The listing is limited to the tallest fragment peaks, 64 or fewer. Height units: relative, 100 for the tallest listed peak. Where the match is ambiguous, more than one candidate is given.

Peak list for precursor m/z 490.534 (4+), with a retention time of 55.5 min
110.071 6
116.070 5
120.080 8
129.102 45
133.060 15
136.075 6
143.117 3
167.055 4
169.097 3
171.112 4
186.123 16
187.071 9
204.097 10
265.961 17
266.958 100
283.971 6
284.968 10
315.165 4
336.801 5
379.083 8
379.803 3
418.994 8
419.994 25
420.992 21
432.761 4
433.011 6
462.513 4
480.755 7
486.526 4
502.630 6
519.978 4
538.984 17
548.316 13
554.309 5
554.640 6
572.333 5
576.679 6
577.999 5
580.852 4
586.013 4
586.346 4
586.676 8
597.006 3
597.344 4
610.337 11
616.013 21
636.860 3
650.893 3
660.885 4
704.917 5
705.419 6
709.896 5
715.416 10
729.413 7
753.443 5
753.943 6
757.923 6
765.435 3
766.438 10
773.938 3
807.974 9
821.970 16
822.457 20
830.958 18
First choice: IGKELEELRARLLPHAN
How sure: very strong
Elemental formula: C86H147N27O25
Bond coverage: 9 of 16
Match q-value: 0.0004
Organism: Homo sapiens
Measured neutral mass: 1958.107 Da
Fragment ions:
133.060 → y1
204.097 → y2
580.852 → y10²⁺
709.896 → y12²⁺
766.438 → y13²⁺
830.958 → y14²⁺
554.309 → y14³⁺
597.006 → y15³⁺
616.013 → y16³⁺
171.112 → b2
704.917 → b12²⁺
586.013 → b15³⁺
187.071 → y2-NH3
636.860 → y11-NH3²⁺
757.923 → y13-NH3²⁺
143.117 → a2
315.165 → internal GKE
110.071 → immonium H
554.640 → y14³⁺ 13C
586.346 → b15³⁺ 13C
586.676 → b15³⁺ 13C2
597.344 → y15³⁺ 13C
705.419 → b12²⁺ 13C

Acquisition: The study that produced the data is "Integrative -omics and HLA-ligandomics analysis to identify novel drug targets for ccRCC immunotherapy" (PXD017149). Species: Homo sapiens. Conditions of this sample: material: tumor tissue; clinical group: clear cell renal cell carcinoma; extract: HLA class II peptides (Tü39 and L243 immunoprecipitation). Digestion: none; peptides measured without protease treatment. Mass spectrometer: LTQ Orbitrap. Fragmentation method: HCD.